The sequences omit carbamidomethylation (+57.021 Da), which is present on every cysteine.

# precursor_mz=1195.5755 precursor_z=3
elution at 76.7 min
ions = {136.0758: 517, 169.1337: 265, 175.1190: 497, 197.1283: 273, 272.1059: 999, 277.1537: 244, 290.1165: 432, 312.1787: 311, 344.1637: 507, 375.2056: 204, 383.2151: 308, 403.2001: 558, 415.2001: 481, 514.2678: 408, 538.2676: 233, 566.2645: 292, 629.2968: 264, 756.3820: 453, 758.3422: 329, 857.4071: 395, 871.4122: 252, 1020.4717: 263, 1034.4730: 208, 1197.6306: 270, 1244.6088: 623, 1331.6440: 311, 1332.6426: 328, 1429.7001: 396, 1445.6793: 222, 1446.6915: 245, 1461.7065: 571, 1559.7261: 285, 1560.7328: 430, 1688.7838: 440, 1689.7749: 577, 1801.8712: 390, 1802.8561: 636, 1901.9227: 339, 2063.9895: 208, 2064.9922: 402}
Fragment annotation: 175.1190 [y1 +R], 312.1787 [y2 +H], 383.2151 [y3 +A], 756.3820 [y6 +EML], 871.4122 [y7 +D], 1034.4730 [y8 +Y], 1244.6088 [y10 +PL], 1331.6440 [y11 +S], 1445.6793 [y12 +N], 1559.7261 [y13 +N], 1688.7838 [y14 +E], 1801.8712 [y15 +I], 2063.9895 [y17 +YV], 290.1165 [b3 +ASM], 403.2001 [b4 +L], 566.2645 [b5 +Y], 272.1059 [b3-18], 375.2056 [a4], 538.2676 [a5], 169.1337 [int. VP-28], 197.1283 [int. VP], 277.1537 [int. LY], 344.1637 [int. PVM[Oxidation]], 415.2001 [int. PVM[Oxidation]A], 514.2678 [int. PVM[Oxidation]AV], 629.2968 [int. PVM[Oxidation]AVD], 136.0758 [immonium Y], 1332.6426 [y11 13C], 1446.6915 [y12 13C], 1560.7328 [y13 13C], 1689.7749 [y14 13C], 2064.9922 [y17 13C]
Best hit: ASMLYVPVM[Oxidation]AVDEVYVIENNSPLYDEMLAHR
Est. probability: 99%
Modified residues: oxidation on M9; Chemical formula: C159H246N38O50S3; Theoretical neutral mass: 3583.7037 Da; Share of listed intensity explained: 79%; Measured neutral mass: 3583.705 Da; Stretches of unproven order: A1-M3, V6-V14, Y15-V16, P22-L23, E26-L28

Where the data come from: Experimental condition: organism: Metallosphaera javensis; material: whole cells; treatment: none (host monoculture). Proteins were digested with trypsin. Tandem mass spectra were obtained on Orbitrap Exploris 480 by means of HCD fragmentation.